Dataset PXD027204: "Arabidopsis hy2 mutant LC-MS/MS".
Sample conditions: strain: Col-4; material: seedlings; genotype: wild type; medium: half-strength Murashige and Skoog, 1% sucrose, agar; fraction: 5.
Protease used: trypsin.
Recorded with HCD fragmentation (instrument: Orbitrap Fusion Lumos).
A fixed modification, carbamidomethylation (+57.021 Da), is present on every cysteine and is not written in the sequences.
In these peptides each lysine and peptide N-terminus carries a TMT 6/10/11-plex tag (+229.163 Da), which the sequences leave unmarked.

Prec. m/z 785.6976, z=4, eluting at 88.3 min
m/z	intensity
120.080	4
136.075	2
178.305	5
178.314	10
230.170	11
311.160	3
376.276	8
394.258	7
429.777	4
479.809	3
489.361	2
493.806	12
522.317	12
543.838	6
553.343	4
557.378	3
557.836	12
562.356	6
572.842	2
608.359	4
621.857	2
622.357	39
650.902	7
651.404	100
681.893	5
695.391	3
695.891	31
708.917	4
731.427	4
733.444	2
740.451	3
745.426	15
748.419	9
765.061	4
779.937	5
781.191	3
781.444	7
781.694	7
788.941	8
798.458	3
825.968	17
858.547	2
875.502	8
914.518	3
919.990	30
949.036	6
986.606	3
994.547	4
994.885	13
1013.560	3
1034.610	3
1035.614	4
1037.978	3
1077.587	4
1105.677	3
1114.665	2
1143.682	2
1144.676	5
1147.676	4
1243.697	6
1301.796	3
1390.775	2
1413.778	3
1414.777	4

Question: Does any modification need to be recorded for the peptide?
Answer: No modification to report.

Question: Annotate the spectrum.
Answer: y7++ = 651.404, b8++ = 622.357, b9++ = 695.891, b13++ = 919.990, y10++ = 825.968, b10++ = 745.426, b7++ = 557.836, b5++ = 493.806, b6++ = 522.317, tag ion = 230.170, y4+ = 748.419, y1+ = 376.276, b11++ = 788.941, y11++ = 875.502, b3++ = 394.258, prec-NH3++++ isotope = 781.694, prec-NH3++++ = 781.444, y2+ = 562.356, y12++ = 949.036, b8+ = 1243.697, b11-H2O++ = 779.937, y5++ = 553.343, y8++ = 708.917, immonium F = 120.080, y15++ = 1077.587, b4++ = 429.777, y13++ = 1013.560, b5+ = 986.606, PVKGE internal = 740.451, y5+ = 1105.677, prec-H2O++++ = 781.191, y7+ = 1301.796, b9+ = 1390.775, b7+ = 1114.665, b4+ = 858.547

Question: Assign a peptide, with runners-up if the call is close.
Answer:
* KAEAQGAEFVSFDPVKGEWK 99%

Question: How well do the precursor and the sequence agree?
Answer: The expected m/z is 785.6954, making the error +2.8 ppm.

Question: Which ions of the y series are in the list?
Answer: y1, y2, y4, y5, y7, y8, y10, y11, y12, y13 and y15.

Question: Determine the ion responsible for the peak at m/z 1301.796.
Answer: The peak at m/z 1301.796 comes from y7+, that is, the last 7 residues (PVKGEWK), charge 1+.